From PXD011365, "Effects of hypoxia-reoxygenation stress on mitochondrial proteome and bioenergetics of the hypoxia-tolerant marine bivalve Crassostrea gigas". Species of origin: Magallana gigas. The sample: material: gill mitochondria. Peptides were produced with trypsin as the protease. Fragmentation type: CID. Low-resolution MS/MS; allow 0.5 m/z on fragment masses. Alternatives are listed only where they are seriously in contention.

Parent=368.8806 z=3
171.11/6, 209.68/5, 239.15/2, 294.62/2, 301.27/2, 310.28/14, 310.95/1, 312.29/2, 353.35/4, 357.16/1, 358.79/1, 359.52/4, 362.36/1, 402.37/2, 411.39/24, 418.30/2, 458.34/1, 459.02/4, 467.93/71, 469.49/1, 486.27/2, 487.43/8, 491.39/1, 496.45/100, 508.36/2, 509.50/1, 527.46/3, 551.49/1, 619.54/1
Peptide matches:
- LGLSDGSIKKS - 99%
Mods: none
Molecular formula: C47H85N13O17
Calculated mass: 1103.6186 Da
Precursor error: +1.2 ppm
Bonds covered: 4 of 10
Order not fixed by the main ion series: S4-D5, G6-S11
Annotation:
171.11/6 b2, 209.68/5 ?, 239.15/2 ?, 294.62/2 ?, 301.27/2 y6-H2O(2+), 310.28/14 y6(2+), 310.95/1 ?, 312.29/2 ?, 353.35/4 b4-H2O, 357.16/1 ?, 358.79/1 ?, 359.52/4 ?, 362.36/1 ?, 402.37/2 ?, 411.39/24 y8(2+), 418.30/2 ?, 458.34/1 ?, 459.02/4 y9-H2O(2+), 467.93/71 y9(2+), 469.49/1 ?, 486.27/2 b5, 487.43/8 y10-H2O(2+), 491.39/1 ?, 496.45/100 y10(2+), 508.36/2 ?, 509.50/1 ?, 527.46/3 ?, 551.49/1 ?, 619.54/1 ?